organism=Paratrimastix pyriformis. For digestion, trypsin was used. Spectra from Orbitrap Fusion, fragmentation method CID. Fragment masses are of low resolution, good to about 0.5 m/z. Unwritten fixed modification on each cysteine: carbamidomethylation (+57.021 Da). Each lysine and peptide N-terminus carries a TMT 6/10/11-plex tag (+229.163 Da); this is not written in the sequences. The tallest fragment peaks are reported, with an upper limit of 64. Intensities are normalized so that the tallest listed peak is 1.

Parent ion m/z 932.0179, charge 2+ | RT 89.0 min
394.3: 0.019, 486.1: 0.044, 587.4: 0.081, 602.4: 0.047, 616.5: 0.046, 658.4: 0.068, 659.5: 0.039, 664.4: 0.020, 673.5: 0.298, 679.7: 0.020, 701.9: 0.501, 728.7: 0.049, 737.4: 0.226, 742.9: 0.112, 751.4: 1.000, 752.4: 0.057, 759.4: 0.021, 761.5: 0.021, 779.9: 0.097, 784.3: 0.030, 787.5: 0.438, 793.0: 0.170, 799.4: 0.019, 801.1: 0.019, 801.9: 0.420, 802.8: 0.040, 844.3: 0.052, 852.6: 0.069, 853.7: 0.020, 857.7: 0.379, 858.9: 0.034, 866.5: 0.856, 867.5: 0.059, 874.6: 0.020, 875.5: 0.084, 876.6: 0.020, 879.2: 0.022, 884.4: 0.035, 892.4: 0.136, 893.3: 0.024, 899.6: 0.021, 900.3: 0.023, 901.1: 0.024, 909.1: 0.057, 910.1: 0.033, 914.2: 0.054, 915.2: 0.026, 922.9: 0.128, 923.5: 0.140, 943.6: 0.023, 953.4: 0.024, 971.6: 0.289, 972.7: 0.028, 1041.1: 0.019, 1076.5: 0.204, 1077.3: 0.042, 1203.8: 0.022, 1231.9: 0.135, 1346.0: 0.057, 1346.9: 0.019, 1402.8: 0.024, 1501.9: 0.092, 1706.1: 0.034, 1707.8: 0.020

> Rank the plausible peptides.
KAEPSPYNGVTEI
P(correct): 0.99

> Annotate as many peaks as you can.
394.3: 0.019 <n/a>, 486.1: 0.044 <n/a>, 587.4: 0.081 <b1>, 602.4: 0.047 <n/a>, 616.5: 0.046 <n/a>, 658.4: 0.068 <b2>, 659.5: 0.039 <n/a>, 664.4: 0.020 <n/a>, 673.5: 0.298 <b8^2>, 679.7: 0.020 <n/a>, 701.9: 0.501 <b9^2>, 728.7: 0.049 <n/a>, 737.4: 0.226 <n/a>, 742.9: 0.112 <n/a>, 751.4: 1.000 <b10^2>, 752.4: 0.057 <n/a>, 759.4: 0.021 <a3>, 761.5: 0.021 <n/a>, 779.9: 0.097 <n/a>, 784.3: 0.030 <n/a>, 787.5: 0.438 <b3>, 793.0: 0.170 <b11-H2O^2>, 799.4: 0.019 <n/a>, 801.1: 0.019 <n/a>, 801.9: 0.420 <b11^2>, 802.8: 0.040 <n/a>, 844.3: 0.052 <n/a>, 852.6: 0.069 <n/a>, 853.7: 0.020 <n/a>, 857.7: 0.379 <b12-H2O^2>, 858.9: 0.034 <n/a>, 866.5: 0.856 <b12^2 or b4-H2O>, 867.5: 0.059 <n/a>, 874.6: 0.020 <n/a>, 875.5: 0.084 <y8-NH3>, 876.6: 0.020 <y8-NH3 iso1>, 879.2: 0.022 <n/a>, 884.4: 0.035 <b4>, 892.4: 0.136 <y8>, 893.3: 0.024 <y8 iso1>, 899.6: 0.021 <n/a>, 900.3: 0.023 <n/a>, 901.1: 0.024 <n/a>, 909.1: 0.057 <n/a>, 910.1: 0.033 <n/a>, 914.2: 0.054 <n/a>, 915.2: 0.026 <n/a>, 922.9: 0.128 <precursor-H2O^2>, 923.5: 0.140 <n/a>, 943.6: 0.023 <a5>, 953.4: 0.024 <n/a>, 971.6: 0.289 <b5>, 972.7: 0.028 <b5 iso1>, 1041.1: 0.019 <n/a>, 1076.5: 0.204 <y10>, 1077.3: 0.042 <y10 iso1>, 1203.8: 0.022 <a7>, 1231.9: 0.135 <b7>, 1346.0: 0.057 <n/a>, 1346.9: 0.019 <n/a>, 1402.8: 0.024 <b9>, 1501.9: 0.092 <b10>, 1706.1: 0.034 <n/a>, 1707.8: 0.020 <n/a>

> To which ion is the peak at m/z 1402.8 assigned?
m/z 1402.8 corresponds to b9, i.e. the first 9 residues (KAEPSPYNG), charge 1+.

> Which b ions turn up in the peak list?
b1, b2, b3, b4, b5, b7, b8, b9, b10 and b11.